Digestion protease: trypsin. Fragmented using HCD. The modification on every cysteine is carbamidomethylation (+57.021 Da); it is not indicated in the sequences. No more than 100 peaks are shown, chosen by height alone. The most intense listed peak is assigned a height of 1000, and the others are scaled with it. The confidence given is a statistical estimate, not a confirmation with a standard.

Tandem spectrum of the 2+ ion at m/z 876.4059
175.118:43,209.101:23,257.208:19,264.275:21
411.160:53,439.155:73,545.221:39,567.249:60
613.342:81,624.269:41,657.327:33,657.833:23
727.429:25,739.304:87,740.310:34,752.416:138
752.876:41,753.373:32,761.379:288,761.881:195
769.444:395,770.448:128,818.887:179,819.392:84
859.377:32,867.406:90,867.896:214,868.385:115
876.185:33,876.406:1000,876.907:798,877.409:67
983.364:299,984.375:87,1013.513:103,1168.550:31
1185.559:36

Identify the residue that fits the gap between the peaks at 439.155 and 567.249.
The separation is 128.094, consistent with lysine (K) at residue mass 128.095.

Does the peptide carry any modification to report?
None.

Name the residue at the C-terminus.
Arginine (R).

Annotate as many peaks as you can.
175.118,y(1)
209.101,internal AH
411.160,a(4)
439.155,b(4)
567.249,b(5)
624.269,b(6)
657.327,y(11)^2
657.833,y(11)^2 M+1
752.416,y(6)-17
761.379,y(13)^2
761.881,y(13)^2 M+1
769.444,y(6)
770.448,y(6) M+1
818.887,y(14)^2
819.392,y(14)^2 M+1
867.896,parent-17^2
876.406,parent^2
876.907,parent^2 M+1
877.409,parent^2 M+2
983.364,b(9)
984.375,b(9) M+1
1013.513,y(8)
1185.559,y(10)

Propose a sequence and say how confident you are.
DDAHKGDEDPNRLNR, 99%

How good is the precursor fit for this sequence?
The mass error is -0.6 ppm, as the calculated m/z is 876.4064.

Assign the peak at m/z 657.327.
The signal at m/z 657.327 is annotated y(11)^2: the last 11 residues (KGDEDPNRLNR), charge 2+.

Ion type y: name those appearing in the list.
y1, y6, y8, y10, y11, y13 and y14.